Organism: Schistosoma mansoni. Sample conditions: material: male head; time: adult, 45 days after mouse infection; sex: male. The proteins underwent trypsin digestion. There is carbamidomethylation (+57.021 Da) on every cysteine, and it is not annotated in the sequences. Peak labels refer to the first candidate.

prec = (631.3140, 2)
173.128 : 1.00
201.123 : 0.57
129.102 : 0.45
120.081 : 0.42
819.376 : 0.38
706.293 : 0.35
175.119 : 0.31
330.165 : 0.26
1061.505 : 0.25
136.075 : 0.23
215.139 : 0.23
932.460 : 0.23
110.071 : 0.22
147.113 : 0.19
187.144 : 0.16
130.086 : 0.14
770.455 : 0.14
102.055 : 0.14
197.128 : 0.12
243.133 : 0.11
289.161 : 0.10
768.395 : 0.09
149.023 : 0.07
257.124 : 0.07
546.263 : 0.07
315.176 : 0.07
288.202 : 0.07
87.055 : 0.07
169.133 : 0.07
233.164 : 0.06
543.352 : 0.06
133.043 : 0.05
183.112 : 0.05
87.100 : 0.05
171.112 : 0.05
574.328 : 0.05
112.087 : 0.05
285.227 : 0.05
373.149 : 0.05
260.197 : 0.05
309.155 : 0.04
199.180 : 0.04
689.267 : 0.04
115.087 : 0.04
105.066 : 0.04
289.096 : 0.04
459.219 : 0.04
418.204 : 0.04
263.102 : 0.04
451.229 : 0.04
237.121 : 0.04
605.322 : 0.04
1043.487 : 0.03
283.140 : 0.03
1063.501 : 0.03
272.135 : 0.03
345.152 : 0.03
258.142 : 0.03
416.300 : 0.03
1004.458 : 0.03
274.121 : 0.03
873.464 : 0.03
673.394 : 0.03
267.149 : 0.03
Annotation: 175.119 y1 +R, 289.161 y2 +N, 418.204 y3 +E, 546.263 y4 +Q, 706.293 y5 +C, 819.376 y6 +I, 932.460 y7 +I, 1061.505 y8 +E, 201.123 b2 +SI, 330.165 b3 +E, 272.135 y2-NH3, 689.267 y5-NH3, 1043.487 y8-H2O, 183.112 b2-H2O, 173.128 a2, 215.139 int(IE-CO), 243.133 int(IE), 274.121 int(IC), 289.096 int(CQ), 87.055 N immonium, 102.055 E immonium, 112.087 R-NH3 immonium, 133.043 C(cam) immonium
Candidates:
1. SIEIICQENR, probability 99%
PTMs: only the fixed ones | Molecular formula: C51H88N16O19S | Monoisotopic mass: 1260.6132 Da | Precursor mass error: +0.2 ppm | Protein match: Microtubule-associated protein RP/EB family member 1 (G4VQH7) | Residues: 237-246 | Species: Schistosoma mansoni | Stretches of unproven order: S1-I2